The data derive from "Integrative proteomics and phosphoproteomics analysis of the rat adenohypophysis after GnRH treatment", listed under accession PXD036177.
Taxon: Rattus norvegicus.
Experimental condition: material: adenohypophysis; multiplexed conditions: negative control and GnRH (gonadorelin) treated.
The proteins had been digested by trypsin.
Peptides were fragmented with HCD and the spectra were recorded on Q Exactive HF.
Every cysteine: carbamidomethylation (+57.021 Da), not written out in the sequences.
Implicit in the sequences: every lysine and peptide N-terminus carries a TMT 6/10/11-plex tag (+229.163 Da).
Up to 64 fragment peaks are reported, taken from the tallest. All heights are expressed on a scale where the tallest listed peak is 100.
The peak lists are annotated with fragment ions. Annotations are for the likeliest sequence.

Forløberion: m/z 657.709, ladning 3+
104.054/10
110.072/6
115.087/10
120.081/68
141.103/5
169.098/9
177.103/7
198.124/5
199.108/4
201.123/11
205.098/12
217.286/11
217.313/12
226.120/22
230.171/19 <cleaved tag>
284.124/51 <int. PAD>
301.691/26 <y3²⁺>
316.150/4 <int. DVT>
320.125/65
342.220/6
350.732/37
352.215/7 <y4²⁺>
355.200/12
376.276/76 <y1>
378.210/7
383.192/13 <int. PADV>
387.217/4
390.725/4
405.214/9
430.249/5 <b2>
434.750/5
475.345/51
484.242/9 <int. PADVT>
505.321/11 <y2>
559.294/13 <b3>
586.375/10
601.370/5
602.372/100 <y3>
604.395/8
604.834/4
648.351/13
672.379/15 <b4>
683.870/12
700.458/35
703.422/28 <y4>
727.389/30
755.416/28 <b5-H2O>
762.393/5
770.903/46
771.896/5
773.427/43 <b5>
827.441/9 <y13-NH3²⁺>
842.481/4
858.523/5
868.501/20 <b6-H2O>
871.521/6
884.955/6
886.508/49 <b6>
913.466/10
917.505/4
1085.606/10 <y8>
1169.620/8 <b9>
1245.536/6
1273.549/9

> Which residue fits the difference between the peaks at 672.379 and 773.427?
Observed difference: 101.048. Matching residue: threonine (T). Residue mass: 101.048.

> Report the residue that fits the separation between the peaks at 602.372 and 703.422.
The observed gap, 101.050, agrees with the residue mass of threonine (T), 101.048.

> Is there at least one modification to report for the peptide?
Nope.

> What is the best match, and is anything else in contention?
AEEITIPADVTPEK
Assignment confidence: 99%

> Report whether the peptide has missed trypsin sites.
None were missed.